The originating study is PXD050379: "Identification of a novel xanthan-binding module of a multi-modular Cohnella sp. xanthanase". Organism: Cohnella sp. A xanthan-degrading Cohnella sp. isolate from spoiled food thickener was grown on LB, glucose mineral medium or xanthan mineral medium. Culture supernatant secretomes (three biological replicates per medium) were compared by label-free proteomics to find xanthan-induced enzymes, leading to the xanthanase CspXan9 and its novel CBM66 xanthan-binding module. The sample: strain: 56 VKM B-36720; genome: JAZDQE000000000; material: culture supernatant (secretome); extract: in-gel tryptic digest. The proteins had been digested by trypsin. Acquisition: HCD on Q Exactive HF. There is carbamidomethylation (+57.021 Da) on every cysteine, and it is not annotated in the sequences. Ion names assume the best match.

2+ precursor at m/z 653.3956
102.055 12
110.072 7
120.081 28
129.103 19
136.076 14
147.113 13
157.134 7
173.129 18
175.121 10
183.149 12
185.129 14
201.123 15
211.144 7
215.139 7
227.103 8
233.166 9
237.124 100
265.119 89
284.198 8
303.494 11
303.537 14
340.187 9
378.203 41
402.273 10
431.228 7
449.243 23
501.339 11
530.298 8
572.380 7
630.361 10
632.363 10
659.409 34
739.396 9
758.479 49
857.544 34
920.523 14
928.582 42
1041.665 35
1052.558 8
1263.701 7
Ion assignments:
mz,ion
147.113,y1
402.273,y4
501.339,y5
572.380,y6
659.409,y7
758.479,y8
857.544,y9
928.582,y10
1041.665,y11
265.119,b2
378.203,b3
449.243,b4
129.103,y1-H2O
431.228,b4-H2O
530.298,b5-H2O
237.124,a2
157.134,int LA-CO
185.129,int LA
284.198,int LAV
136.076,Y immonium
Peptide candidates: {"TYLAVVSAVAALK": "firm, 99%"}
PTMs: none
Theoretical neutral mass: 1304.7704 Da
Explained intensity: 72%
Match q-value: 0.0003
Protein match: PhoH-like protein (KB449_16705, A0ABT6TIS9)
Neutral mass: 1304.777 Da
Order not fixed by the main ion series: T1-Y2, A10-L12